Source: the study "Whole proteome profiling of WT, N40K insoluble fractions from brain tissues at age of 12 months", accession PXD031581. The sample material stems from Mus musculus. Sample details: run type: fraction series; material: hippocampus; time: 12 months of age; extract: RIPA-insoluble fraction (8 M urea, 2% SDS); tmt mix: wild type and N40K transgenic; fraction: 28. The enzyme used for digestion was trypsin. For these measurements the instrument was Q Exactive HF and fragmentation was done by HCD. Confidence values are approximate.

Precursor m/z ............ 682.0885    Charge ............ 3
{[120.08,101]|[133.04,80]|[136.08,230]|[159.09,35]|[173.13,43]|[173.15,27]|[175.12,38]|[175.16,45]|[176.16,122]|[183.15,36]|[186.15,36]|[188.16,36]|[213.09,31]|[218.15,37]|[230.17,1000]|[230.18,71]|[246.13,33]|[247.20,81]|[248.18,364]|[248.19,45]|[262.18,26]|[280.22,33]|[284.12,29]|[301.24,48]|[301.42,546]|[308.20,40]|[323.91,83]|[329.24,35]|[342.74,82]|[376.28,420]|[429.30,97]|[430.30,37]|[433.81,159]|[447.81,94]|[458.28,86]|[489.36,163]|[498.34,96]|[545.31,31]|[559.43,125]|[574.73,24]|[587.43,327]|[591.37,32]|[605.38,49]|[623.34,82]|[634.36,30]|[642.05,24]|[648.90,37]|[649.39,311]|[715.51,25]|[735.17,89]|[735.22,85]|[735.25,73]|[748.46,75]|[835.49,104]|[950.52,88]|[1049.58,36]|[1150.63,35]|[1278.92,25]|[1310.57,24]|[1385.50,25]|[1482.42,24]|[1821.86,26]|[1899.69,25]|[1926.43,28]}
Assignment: [TMT6plex]-K[TMT6plex]PPITVDSVC[Carbamidomethyl]LK[TMT6plex] (0.99)
Modifications: a TMT 6/10/11-plex tag on the N-terminus, a TMT 6/10/11-plex tag on K1, carbamidomethylation on C10 and a TMT 6/10/11-plex tag on K12; Error: +3.2 ppm; Matched intensity: 51%; Bond coverage: 10 of 11; Protein's organism: Mus musculus; Neutral mass: 2043.244 Da
Interpreted peaks: 376.28 (y1), 489.36 (y2), 649.39 (y3), 748.46 (y4), 835.49 (y5), 950.52 (y6), 1049.58 (y7), 1150.63 (y8), 587.43 (b1), 342.74 (b2^2), 447.81 (b4^2), 498.34 (b5^2), 605.38 (b7^2), 648.90 (b8^2), 559.43 (a1), 308.20 (internal PPI), 623.34 (internal PPITVD), 133.04 (imm. C(cam)), 230.17 (intact tag)